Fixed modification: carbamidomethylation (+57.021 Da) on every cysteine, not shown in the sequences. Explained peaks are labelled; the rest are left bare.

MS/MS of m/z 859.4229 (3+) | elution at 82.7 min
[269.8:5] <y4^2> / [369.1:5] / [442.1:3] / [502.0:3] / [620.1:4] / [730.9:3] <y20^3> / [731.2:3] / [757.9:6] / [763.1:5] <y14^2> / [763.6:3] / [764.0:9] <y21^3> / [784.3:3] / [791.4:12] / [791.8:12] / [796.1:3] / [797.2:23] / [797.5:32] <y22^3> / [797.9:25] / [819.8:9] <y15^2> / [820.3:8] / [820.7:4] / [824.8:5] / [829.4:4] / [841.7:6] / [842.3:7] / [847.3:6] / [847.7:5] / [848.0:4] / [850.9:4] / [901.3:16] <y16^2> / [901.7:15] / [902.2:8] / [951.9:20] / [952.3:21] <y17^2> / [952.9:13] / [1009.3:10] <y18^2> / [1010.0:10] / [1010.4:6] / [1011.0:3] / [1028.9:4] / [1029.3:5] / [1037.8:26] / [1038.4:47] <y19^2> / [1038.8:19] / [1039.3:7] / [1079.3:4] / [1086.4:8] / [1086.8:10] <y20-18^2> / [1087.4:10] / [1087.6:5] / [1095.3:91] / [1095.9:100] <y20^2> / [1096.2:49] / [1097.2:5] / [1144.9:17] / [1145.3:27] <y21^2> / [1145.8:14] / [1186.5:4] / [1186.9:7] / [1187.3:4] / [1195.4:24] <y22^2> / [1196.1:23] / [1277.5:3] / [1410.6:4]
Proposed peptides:
  SVTVDGDTYNDGIGLGYVVLHEPR	fairly confident
Mass error: -3.3 ppm | Backbone bonds with an ion: 10 of 23 | Neutral mass: 2575.247 Da | Order not shown by the fragments: S1-V2, D11-L20, H21-R24

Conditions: Sample: Rhizobium cf. leguminosarum. Sample details: material: whole cell lysate; treatment: sulfoquinovose. Digest: trypsin. Note that the data were acquired on LTQ Orbitrap Elite with CID fragmentation. Fragment masses are of low resolution, good to about 0.5 m/z.